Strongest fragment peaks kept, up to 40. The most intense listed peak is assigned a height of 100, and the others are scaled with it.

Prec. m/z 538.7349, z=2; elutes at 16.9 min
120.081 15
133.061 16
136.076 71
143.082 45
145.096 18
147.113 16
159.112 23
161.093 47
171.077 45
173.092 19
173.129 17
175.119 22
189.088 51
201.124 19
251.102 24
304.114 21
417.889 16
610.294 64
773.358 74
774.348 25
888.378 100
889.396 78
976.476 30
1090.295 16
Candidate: STDYANSYR
Confidence: 0.99
Other candidates: n/a
Modified residues: none | Theoretical neutral mass: 1075.4571 Da | Mass error: -1.7 ppm | Matched intensity: 60% | Backbone bonds with an ion: 4 of 8 | Residues whose order the peaks leave open: S1-T2, A5-Y8
Explained peaks: y1 175.12; y5 610.29; y6 773.36; y7 888.38; b2 189.09; b3 304.11; b2-H2O 171.08; a2 161.09; SY internal 251.10; Y immonium 136.08

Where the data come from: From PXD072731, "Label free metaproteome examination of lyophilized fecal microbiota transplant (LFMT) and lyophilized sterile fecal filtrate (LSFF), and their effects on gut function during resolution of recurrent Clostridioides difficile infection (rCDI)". The sample material stems from Homo sapiens. Products resuspended in water, centrifuged into soluble and insoluble fractions; SDS boiling, bead-beating, FASP trypsin/LysC digestion, C18 cleanup; label-free DDA on Vanquish Neo nanoLC with EASY-Spray C18 column and Orbitrap Exploris 480. Proteolysis was carried out with trypsin. Fragment spectra were generated by HCD and measured on Orbitrap Exploris 480.